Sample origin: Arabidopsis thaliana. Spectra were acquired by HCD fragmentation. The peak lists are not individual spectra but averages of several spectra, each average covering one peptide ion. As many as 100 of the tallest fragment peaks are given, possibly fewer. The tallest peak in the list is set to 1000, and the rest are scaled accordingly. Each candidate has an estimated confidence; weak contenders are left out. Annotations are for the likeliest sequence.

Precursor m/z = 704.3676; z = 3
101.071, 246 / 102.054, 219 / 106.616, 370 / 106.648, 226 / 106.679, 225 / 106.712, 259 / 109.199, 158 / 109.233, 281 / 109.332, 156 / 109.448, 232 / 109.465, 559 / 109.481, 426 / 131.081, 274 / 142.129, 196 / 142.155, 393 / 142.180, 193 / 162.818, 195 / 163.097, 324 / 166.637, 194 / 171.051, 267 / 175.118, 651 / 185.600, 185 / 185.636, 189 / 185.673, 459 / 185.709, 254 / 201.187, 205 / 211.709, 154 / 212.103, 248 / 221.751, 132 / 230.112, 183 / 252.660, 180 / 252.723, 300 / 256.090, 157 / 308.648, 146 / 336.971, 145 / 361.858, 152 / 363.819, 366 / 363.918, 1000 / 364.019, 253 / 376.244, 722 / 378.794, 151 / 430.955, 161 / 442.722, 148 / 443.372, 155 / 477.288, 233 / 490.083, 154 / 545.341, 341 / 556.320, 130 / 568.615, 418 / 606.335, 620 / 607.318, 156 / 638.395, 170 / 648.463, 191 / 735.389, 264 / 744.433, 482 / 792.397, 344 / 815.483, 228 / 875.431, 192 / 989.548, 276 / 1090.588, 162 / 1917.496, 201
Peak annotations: 175.118: y1; 545.341: y5; 744.433: y7; 815.483: y8; 989.548: y10; 1090.588: y11; 376.244: b1; 477.288: b2; 606.335: b3; 735.389: b4; 792.397: b5; 875.431: b6-H2O; 212.103: int SAA-H2O; 230.112: int SAA; 101.071: immonium Q; 102.054: immonium E
Putative peptide: (+304.21)-ATEEGTQTSSAAQGLTVR, probability 0.99
PTMs: an iTRAQ 8-plex tag on the N-terminus; Calculated monoisotopic mass: 2110.0809 Da; Matched intensity: 32%; Bond coverage: 11 of 17; Residues the ladder does not order: T6-Q7, A12-Q13, G14-V17